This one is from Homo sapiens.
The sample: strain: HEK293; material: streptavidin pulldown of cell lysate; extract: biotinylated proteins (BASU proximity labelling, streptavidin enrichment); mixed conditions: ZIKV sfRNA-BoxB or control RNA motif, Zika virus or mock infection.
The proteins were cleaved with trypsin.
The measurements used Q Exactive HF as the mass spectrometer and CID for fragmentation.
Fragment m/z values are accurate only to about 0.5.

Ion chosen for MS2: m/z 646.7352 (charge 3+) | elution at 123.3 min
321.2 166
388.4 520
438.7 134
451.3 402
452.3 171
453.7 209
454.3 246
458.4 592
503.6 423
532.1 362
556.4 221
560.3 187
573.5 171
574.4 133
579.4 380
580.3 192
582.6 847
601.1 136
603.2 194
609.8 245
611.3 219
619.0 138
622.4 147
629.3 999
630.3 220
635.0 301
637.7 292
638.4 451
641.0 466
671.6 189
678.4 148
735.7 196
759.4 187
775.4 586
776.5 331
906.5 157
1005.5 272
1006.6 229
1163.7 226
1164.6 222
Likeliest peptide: (tmtpro)-DIIIFVGTPVQK(tmtpro)
Probability: 0.99
Mods: a TMTpro tag on the N-terminus and a TMTpro tag on K12 | Calculated monoisotopic mass: 1937.1847 Da | Bond coverage: 8 of 11 | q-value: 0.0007 | Source protein: Proliferation marker protein Ki-67 (MKI67, P46013) | Organism: Homo sapiens | Measured neutral mass: 1937.184 Da | Order not fixed by the main ion series: D1-I4
Fragment ions: 582.6 [b8++], 458.4 [y6-H2O++], 775.4 [y4], 388.4 [y4++], 641.0 [parent-H2O+++], 503.6 [b6++], 451.3 [y1], 579.4 [y2], 532.1 [b7++], 776.5 [y4 isotope], 1005.5 [b6], 1163.7 [b8], 580.3 [y2 isotope], 671.6 [b10-H2O++], 759.4 [b4], 573.5 [b8-H2O++], 906.5 [b5], 678.4 [y3], 438.7 [y5++]